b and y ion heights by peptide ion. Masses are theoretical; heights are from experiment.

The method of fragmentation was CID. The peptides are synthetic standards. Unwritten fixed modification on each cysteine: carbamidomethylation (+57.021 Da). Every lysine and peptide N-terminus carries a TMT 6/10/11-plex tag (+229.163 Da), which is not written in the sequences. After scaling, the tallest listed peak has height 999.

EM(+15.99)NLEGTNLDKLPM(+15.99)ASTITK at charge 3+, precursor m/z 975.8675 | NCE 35
  916.995,999 b12 2+
  782.481,615 y10 2+
  1093.612,384 y8
  860.453,307 b11 2+
  1362.641,307 b10
  1032.592,154 y15 2+
  376.276,77 y1
  477.323,77 y2
  778.487,77 y5
  849.524,77 y6
  862.418,77 b5
  919.439,77 b6

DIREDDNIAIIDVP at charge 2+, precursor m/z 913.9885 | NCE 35
  806.923,999 b12 2+
  856.457,869 b13 2+
  692.867,150 b10 2+
  749.409,100 b11 2+
  636.325,60 b9 2+
  858.452,40 b5
  973.479,30 b6
  345.197,20 b1
  600.807,20 b8 2+
  1384.727,20 b10
  1200.606,10 b8
  1271.643,10 b9

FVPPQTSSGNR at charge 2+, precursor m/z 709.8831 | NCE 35
  943.459,999 y9
  476.307,490 b2
  377.239,380 b1
  1042.528,190 y10
  472.233,60 y9 2+
  846.406,60 y8
  1244.647,60 b10
  798.471,40 b5
  899.519,30 b6
  986.551,30 b7
  433.215,20 y4
  520.247,20 y5
  573.360,20 b3
  621.295,20 y6
  1073.583,20 b8
  1130.604,20 b9
  289.162,10 y2
  670.413,10 b4

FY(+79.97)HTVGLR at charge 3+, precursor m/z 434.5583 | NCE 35
  379.167,999 b3 2+
  545.341,559 y5
  345.224,460 y3
  444.293,450 y4
  507.736,120 b6 2+
  564.278,120 b7 2+
  175.119,110 y1
  377.239,90 b1
  757.327,90 b3
  479.225,80 b5 2+
  173.116,40 y3 2+
  288.203,30 y2
  620.268,30 b2
  273.174,20 y5 2+
  341.703,20 y6 2+